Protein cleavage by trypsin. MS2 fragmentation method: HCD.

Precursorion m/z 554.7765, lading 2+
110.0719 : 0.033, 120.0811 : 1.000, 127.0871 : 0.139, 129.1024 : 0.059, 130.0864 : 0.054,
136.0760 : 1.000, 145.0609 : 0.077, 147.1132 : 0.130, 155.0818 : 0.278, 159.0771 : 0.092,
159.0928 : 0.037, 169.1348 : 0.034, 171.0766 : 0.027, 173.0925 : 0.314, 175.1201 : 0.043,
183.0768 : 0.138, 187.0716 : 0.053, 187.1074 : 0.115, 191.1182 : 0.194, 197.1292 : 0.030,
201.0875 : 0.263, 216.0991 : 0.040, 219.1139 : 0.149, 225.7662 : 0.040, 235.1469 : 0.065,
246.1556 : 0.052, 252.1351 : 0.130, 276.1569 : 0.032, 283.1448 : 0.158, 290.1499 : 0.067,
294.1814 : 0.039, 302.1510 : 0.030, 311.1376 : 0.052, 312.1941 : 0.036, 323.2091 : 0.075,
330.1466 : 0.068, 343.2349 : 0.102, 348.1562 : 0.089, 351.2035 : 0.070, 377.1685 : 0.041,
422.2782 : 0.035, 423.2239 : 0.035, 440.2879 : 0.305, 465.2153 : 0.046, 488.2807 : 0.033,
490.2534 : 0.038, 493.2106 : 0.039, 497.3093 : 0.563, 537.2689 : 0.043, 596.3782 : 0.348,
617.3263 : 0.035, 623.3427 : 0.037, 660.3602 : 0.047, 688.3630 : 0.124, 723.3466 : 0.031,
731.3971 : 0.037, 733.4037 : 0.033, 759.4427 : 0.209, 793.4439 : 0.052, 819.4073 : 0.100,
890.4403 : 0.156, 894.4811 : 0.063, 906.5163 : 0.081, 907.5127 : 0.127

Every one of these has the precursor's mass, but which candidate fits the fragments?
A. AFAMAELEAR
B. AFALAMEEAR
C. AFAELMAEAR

A

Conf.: 0.99
Assigned peaks: 120.08 imm(F), 175.12 y1, 191.12 a2, 219.11 b2, 246.16 y2, 290.15 b3, 488.28 y4, 617.33 y5, 688.36 y6, 819.41 y7, 890.44 y8
Likely interfering peptide: EAFYVGPPVK (2+, m/z 553.80): 147.11 y1, 201.09 b2, 343.23 y3, 348.16 b3, 440.29 y4, 497.31 y5, 596.38 y6, 759.44 y7